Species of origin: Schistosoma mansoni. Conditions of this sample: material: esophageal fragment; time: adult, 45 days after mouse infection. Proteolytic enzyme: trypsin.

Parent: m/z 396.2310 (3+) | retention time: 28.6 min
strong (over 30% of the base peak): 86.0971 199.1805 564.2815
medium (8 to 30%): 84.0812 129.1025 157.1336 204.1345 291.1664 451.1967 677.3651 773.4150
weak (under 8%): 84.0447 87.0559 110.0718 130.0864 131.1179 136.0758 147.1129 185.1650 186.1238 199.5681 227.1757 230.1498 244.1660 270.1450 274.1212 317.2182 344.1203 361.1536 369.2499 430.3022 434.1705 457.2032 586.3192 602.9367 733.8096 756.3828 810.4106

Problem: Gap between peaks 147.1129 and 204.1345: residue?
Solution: Subtraction gives 57.0216, which matches the residue mass of glycine (G) (57.0215).

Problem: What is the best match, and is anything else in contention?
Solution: ALTKDNNLLGK, near certain

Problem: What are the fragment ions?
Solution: 84.0812 imm(K-NH3), 86.0971 imm(L/I), 87.0559 imm(N), 129.1025 y1-H2O, 130.0864 y1-NH3, 147.1129 y1, 157.1336 a2, 186.1238 y2-H2O, 199.1805 LL-CO internal, 204.1345 y2, 227.1757 LL internal, 230.1498 TK internal, 317.2182 y3, 344.1203 DNN internal, 430.3022 y4, 457.2032 DNNL internal, 756.3828 y7-NH3, 773.4150 y7

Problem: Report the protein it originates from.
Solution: Heat shock 70 kDa protein homolog (P08418), residues 446 to 456 (shared; other genes: 3).

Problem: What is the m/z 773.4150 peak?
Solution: At m/z 773.4150: y7, corresponding to the last 7 residues (DNNLLGK), charge 1+.